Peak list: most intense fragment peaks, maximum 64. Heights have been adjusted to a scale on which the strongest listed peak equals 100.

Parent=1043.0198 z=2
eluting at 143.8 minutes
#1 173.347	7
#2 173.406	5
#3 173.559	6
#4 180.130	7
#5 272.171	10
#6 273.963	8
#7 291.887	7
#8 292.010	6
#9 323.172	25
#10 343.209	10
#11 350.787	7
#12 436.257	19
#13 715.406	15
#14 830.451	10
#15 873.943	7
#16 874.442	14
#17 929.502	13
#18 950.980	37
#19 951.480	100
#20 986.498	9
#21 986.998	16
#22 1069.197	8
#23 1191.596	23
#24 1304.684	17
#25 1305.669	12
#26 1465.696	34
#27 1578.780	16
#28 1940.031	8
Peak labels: 272.171 is y2; 323.172 is int(APGP); 343.209 is y3; 436.257 is int(PGPAL); 715.406 is y7; 873.943 is y16^2+; 874.442 is y16^2+ isotope; 929.502 is y9; 950.980 is y18^2+; 986.498 is y19^2+; 986.998 is y19^2+ isotope; 1191.596 is y11; 1304.684 is y12; 1465.696 is y13; 1578.780 is y14
Top hit: [Acetyl]-AAPGPALC[Carboxymethyl]LFDVDGTLTAPR 99%
PTMs: acetylation on the N-terminus and carboxymethylation on C8
Precursor mass error: +0.1 ppm
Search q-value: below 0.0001
Precursor neutral mass: 2084.025 Da
Residues whose order the peaks leave open: P3-G4, P5-A6, F10-D11, V12-D13, G14-T17, P19-R20

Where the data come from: The sample under study is from Sus scrofa. The sample: material: vocal fold; treatment: decellularized. Peptides were produced with trypsin as the protease. Data were collected on Orbitrap Fusion.